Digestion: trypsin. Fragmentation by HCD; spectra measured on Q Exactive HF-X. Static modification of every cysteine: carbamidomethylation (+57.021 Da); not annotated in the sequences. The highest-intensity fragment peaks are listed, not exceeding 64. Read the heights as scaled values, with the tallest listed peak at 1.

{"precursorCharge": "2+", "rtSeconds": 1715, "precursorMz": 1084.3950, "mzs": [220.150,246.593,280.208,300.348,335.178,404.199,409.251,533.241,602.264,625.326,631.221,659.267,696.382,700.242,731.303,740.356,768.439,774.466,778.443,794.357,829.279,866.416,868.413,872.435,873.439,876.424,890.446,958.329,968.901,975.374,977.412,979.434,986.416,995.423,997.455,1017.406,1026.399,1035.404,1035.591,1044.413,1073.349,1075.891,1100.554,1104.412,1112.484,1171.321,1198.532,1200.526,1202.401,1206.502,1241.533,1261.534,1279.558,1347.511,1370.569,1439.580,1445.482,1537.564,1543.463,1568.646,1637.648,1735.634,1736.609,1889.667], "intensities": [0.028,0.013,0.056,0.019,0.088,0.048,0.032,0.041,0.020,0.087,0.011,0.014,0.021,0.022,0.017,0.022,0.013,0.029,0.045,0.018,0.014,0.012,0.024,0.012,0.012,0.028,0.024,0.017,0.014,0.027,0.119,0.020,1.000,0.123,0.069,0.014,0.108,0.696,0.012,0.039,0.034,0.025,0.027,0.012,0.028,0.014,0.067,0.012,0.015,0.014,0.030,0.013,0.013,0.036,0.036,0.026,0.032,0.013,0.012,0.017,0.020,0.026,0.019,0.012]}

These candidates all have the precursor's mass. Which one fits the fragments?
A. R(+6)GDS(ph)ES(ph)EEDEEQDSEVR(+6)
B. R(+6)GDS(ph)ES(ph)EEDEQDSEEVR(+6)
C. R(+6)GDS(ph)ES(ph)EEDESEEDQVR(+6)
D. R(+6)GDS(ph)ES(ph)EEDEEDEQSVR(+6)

Selected: B, R(+6)GDS(ph)ES(ph)EEDEQDSEEVR(+6). Series b and y, matched ions: 12 for A, 15 for B, 11 for C and 11 for D.

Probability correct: 99%
Fragment assignments:
| m/z | ion |
|---|---|
| 1035.40 | p-H3PO4++ |
| 335.18 | b3 |
| 625.33 | y5 |
| 997.46 | y8 |
| 280.21 | y2 |
| 404.20 | b4-H3PO4 |
| 533.24 | b5-H3PO4 |
| 1370.57 | y11 |
| 1073.35 | b9-H3PO4 |
| 409.25 | y3 |
| 1445.48 | b12-H3PO4 |
| 1241.53 | y10 |
| 1112.48 | y9 |
| 220.15 | b2 |
| 1735.63 | y14-H3PO4 |
| 1439.58 | y12-H3PO4 |
| 1075.89 | p-NH3++ |
| 868.41 | y7 |
| 740.36 | y6 |
| 700.24 | b6-H3PO4 |
| 1568.65 | y13-H3PO4 |
| 958.33 | b8-H3PO4 |
| 1202.40 | b10-H3PO4 |
| 829.28 | b7-H3PO4 |
| 1171.32 | b9 |
| 1537.56 | y12 |
| 1543.46 | b12 |
| 1889.67 | b16-H3PO4 |
| 631.22 | b5 |